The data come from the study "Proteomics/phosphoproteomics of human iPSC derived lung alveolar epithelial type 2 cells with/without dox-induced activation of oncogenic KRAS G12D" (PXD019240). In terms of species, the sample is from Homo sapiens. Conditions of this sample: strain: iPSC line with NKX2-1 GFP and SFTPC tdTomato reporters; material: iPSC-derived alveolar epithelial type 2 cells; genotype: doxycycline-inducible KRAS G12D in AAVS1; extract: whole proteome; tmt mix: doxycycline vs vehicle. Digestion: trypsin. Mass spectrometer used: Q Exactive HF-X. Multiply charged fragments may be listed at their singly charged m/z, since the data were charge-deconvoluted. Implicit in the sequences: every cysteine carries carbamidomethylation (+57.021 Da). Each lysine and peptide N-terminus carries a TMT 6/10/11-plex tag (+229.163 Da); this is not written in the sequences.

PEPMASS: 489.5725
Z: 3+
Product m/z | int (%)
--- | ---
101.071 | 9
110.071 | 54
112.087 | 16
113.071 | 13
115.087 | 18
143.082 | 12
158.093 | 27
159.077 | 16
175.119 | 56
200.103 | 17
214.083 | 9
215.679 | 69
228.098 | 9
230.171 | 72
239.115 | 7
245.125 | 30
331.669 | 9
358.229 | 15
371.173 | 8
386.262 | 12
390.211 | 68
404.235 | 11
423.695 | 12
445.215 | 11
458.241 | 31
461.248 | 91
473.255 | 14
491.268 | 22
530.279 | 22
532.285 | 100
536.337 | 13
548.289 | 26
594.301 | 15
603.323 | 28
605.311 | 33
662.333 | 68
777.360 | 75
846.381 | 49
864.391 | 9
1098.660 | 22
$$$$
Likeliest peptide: SSSGGGDSAAAGASR
Probability correct: 99%
Monoisotopic mass: 1465.6960 Da | Error: -0.2 ppm | Explained intensity: 73% | Backbone bonds with an ion: 11 of 14 | Protein match: Glycine dehydrogenase (decarboxylating), mitochondrial (GLDC, P23378) | Residues: 37-51 | Order not shown by the fragments: S1-S2, G12-S14
Explained peaks: y6 at 532.285 | y5 at 461.248 | b7 at 777.360 | tag ion at 230.171 | y4 at 390.211 | b6 at 662.333 | y1 at 175.119 | b8-H2O at 846.381 | b5 at 605.311 | y2-NH3 at 245.125 | y7 at 603.323 | y1-NH3 at 158.093 | b4 at 548.289 | b4-H2O at 530.279 | b3 at 491.268 | int AA-CO at 115.087 | int AAG at 200.103 | imm. R-NH3 at 112.087 | int SA at 159.077 | b3-H2O at 473.255 | int AA at 143.082 | b2 at 404.235 | b8 at 864.391